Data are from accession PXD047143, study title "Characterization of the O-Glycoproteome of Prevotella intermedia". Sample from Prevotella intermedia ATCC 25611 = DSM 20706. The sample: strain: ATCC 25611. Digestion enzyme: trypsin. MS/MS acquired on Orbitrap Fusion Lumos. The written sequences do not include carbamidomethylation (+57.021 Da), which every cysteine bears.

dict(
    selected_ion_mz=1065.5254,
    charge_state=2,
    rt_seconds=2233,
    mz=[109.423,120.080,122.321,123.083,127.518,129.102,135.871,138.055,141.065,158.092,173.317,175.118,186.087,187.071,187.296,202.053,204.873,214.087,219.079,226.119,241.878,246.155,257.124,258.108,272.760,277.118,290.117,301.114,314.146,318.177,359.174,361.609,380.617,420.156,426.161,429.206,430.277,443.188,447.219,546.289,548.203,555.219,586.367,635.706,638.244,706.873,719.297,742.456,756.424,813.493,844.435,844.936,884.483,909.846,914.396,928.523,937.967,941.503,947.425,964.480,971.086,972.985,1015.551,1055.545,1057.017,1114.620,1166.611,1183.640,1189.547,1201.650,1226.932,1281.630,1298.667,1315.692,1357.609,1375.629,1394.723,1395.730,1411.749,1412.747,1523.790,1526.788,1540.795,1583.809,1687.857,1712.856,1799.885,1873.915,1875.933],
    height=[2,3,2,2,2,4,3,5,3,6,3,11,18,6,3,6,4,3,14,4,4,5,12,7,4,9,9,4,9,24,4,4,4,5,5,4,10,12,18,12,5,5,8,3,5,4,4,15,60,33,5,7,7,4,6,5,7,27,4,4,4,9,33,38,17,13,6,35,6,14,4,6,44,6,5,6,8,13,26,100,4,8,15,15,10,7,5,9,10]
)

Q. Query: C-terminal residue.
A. Residue: arginine (R).

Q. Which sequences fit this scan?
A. NAAGEFELDKNGQPIVEE[Methyl]R
Conf.: 85%

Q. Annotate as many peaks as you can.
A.
mz,ion
120.080,Imm-F
158.092,a2
175.118,y1
186.087,b2
187.071,internal GE
226.119,internal QP
257.124,b3
258.108,internal AGE
277.118,internal EF
314.146,b4
318.177,y2
426.161,b5-NH3
429.206,y3-H2O
443.188,b5
447.219,y3
546.289,y4
719.297,b7
756.424,y6
844.435,y14++
844.936,y14++ isotope
884.483,y7
941.503,y8
964.480,y17-NH3++
972.985,y17++
1055.545,y9
1057.017,precursor-NH3++
1166.611,y10-NH3
1183.640,y10
1189.547,b11
1281.630,y11-NH3
1298.667,y11
1357.609,b13-NH3
1394.723,y12-NH3
1395.730,y12-NH3 isotope
1411.749,y12
1540.795,y13
1687.857,y14
1799.885,y15-NH3
1873.915,y16

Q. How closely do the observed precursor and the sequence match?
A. The error is -1.3 ppm, given a calculated m/z of 1065.5267.

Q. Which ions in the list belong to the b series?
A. b2, b3, b4, b5, b7 and b11.

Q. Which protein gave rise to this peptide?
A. SusC/RagA family protein (CTM46_02920, A0A2D3LIW4), residues 884 to 902 (other genes whose proteins hold it: 6).

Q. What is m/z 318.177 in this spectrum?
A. The peak at m/z 318.177 comes from y2, that is, the last 2 residues (ER), charge 1+.